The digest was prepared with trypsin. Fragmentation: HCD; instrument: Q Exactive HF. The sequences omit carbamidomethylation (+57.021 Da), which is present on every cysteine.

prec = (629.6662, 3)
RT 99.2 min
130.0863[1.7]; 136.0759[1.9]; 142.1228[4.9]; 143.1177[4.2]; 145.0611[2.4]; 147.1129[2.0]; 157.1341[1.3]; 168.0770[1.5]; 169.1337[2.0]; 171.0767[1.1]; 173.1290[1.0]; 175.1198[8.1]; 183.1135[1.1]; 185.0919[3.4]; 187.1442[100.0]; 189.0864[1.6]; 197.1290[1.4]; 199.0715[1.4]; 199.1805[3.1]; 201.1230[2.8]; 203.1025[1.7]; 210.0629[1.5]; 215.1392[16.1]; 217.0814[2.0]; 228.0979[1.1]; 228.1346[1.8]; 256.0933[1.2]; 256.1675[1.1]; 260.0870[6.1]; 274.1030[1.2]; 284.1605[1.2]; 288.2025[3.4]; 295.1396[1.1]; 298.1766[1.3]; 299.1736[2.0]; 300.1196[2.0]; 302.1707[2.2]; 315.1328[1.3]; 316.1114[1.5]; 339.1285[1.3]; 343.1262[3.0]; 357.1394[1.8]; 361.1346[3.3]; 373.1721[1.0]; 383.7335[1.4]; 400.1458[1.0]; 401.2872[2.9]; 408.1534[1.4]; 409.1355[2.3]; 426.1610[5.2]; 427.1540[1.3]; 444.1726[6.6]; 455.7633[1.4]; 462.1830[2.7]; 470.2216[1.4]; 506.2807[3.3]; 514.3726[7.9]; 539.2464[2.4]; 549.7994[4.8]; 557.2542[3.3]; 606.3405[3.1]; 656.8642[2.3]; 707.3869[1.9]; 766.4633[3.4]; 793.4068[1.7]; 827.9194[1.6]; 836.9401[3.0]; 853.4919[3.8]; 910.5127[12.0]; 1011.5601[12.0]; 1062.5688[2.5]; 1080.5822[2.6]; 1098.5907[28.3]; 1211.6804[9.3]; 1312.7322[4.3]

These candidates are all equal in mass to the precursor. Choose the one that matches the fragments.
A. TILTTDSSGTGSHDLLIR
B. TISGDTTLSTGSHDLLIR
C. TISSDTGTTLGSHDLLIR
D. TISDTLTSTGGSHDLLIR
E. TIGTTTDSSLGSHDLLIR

Candidate B. The number of matched b and y ions is 13 for A, 22 for B, 13 for C, 13 for D and 11 for E.

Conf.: 99%
Peaks accounted for: 175.12 is y1+ | 288.20 is y2+ | 401.29 is y3+ | 514.37 is y4+ | 766.46 is y6+ | 383.73 is y6++ | 853.49 is y7+ | 910.51 is y8+ | 455.76 is y8++ | 1011.56 is y9+ | 506.28 is y9++ | 1098.59 is y10+ | 549.80 is y10++ | 1211.68 is y11+ | 606.34 is y11++ | 1312.73 is y12+ | 656.86 is y12++ | 707.39 is y13++ | 793.41 is y15++ | 836.94 is y16++ | 215.14 is b2+ | 302.17 is b3+ | 1080.58 is y10-H2O+ | 827.92 is y16-H2O++ | 197.13 is b2-H2O+ | 284.16 is b3-H2O+ | 557.25 is b6-H2O+ | 187.14 is a2+ | 145.06 is SG internal | 171.08 is ST-H2O internal | 173.13 is IS-CO internal | 183.11 is IS-H2O internal | 185.09 is TT-H2O internal | 189.09 is ST internal | 199.07 is DT-H2O internal | 201.12 is IS internal | 203.10 is TT internal | 217.08 is DT internal | 256.09 is GDT-H2O internal | 260.09 is SGD internal | 274.10 is GDT internal | 361.13 is SGDT internal | 373.17 is ISGD internal